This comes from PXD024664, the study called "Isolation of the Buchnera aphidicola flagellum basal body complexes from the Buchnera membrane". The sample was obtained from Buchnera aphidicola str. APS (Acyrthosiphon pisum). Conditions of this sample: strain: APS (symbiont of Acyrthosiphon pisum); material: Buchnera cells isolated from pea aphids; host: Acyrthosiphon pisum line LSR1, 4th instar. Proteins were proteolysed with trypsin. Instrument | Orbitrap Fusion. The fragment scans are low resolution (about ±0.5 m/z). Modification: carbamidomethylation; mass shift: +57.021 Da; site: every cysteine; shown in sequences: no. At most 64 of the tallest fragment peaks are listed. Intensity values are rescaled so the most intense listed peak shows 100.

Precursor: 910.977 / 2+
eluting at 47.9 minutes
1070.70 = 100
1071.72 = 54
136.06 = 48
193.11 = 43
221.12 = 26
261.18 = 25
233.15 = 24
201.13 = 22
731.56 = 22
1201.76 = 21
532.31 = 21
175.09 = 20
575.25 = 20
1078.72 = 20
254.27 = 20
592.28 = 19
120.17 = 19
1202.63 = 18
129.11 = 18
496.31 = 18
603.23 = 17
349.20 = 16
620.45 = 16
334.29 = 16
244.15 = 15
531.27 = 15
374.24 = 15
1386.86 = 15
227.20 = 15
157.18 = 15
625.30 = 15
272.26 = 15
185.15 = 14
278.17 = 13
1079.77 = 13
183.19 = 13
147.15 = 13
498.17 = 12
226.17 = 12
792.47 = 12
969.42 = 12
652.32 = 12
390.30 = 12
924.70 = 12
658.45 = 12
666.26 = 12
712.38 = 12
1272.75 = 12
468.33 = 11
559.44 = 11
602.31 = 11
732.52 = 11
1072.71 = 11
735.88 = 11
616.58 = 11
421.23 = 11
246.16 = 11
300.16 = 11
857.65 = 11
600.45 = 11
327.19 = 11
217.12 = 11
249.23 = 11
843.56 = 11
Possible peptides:
- ASLYNAMPLEGVESLVK, probability 0.99
Elemental formula: C81H133N19O26S
Calculated mass: 1819.9390 Da
Share of listed intensity explained: 40%
Cleavages seen: 8 of 16
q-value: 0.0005
Protein match: Phosphoserine aminotransferase (serC, P57397)
Protein positions: 335-351
Residues the ladder does not order: A1-L3, P8-E10, G11-L15
Interpreted peaks: 129.11 -> y1-H2O; 136.06 -> imm. Y; 147.15 -> y1; 246.16 -> y2; 254.27 -> b3-H2O; 272.26 -> b3; 531.27 -> b5-H2O; 532.31 -> b5-NH3; 602.31 -> b6-H2O; 620.45 -> b6; 731.56 -> y7; 732.52 -> y7 M+1; 843.56 -> y8-NH3; 1070.70 -> y10; 1071.72 -> y10 M+1; 1201.76 -> y11; 1202.63 -> y11 M+1; 1272.75 -> y12; 1386.86 -> y13